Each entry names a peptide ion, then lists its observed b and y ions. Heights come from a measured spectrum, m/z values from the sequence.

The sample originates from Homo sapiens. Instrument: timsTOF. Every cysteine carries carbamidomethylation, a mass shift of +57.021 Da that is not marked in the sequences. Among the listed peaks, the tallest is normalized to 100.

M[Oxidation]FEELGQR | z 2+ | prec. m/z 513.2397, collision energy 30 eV
295.111 23 b2
303.178 36 y2
360.199 62 y3
424.154 38 b3
473.283 88 y4
553.196 50 b4
602.326 33 y5
731.368 100 y6
878.437 21 y7

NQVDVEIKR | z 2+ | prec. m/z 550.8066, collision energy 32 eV
243.109 42 b2
342.177 45 b3
416.298 45 y3
457.204 23 b4
545.341 24 y4
556.273 30 b5
644.409 23 y5
759.436 29 y6
858.504 100 y7

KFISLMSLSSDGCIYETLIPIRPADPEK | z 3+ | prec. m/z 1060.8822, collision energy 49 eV
373.208 28 y3
568.327 100 y10++
807.443 72 b7
916.434 86 b16++
920.527 41 b8
1022.563 61 y9
1135.647 11 y10

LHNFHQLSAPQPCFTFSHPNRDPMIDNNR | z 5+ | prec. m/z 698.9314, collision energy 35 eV
251.150 47 b2
325.164 60 b5++
365.193 48 b3
389.193 64 b6++
403.205 98 y3
445.735 53 b7++
489.251 82 b8++
512.262 24 b4
518.232 39 y4
524.770 70 b9++
573.296 43 b10++
622.794 65 y10++
631.316 26 y5
637.325 73 b11++
649.320 81 b5
671.320 71 y11++
685.852 34 b12++
739.849 44 y12++
762.356 14 y6
777.379 15 b6
783.366 77 y13++
856.900 61 y14++
859.409 36 y7
890.463 43 b7
907.424 100 y15++
963.459 28 b16++
977.495 32 b8
980.958 65 y16++
1048.532 38 b9
1060.973 62 y17++
1109.500 53 y18++

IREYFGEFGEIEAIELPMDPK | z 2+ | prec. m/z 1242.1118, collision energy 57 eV
244.166 100 y2
399.235 41 b3
587.286 78 y5
700.370 50 y6
829.412 22 y7
1228.563 50 b10

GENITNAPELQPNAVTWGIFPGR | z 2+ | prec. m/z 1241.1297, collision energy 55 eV
329.193 43 y3
476.262 69 y4
515.246 26 b5
700.326 50 b7
933.494 35 y8
1167.564 63 b11
1217.643 100 y11
1449.697 19 b14

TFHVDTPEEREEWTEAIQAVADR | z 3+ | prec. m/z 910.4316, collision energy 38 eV
386.182 73 b3
485.251 88 b4
486.759 61 y9++
600.278 50 b5
659.347 28 y6
701.325 9 b6
772.431 38 y7
843.468 44 y8
879.392 61 b14++
901.937 45 y15++
927.421 56 b8
943.913 55 b15++
979.432 65 b16++
1014.985 100 y17++
1035.974 30 b17++
1073.559 21 y10
1100.003 57 b18++
1123.022 48 y19++
1278.088 63 b22++

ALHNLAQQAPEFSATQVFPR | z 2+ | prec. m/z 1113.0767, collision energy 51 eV
322.187 59 b3
419.240 42 y3
436.230 52 b4
549.314 62 b5
620.352 74 b6
747.415 48 y6
748.410 100 b7
818.452 56 y7
876.469 18 b8
905.484 7 y8
947.506 27 b9
1044.558 14 b10
1052.552 7 y9
1181.595 37 y10
1278.648 25 y11
1320.670 15 b12
1349.685 29 y12
1477.743 28 y13

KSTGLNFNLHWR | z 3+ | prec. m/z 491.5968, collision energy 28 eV
361.198 41 y2
487.287 35 b5
493.751 66 y7++
498.257 64 y3
601.330 53 b6
611.341 36 y4
629.328 35 y10++
672.844 100 y11++
725.384 35 y5
872.453 36 y6
1156.601 27 y9

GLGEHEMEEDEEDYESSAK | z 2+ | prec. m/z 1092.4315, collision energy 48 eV
494.236 85 b5
623.278 31 b6
684.320 62 y6
754.319 100 b7
883.361 52 b8
928.389 55 y8
1012.404 37 b9
1127.431 38 b10

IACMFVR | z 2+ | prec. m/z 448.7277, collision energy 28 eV
274.187 74 y2
345.159 100 b3
421.256 54 y3
552.296 70 y4
712.327 73 y5
722.336 76 b6
783.364 61 y6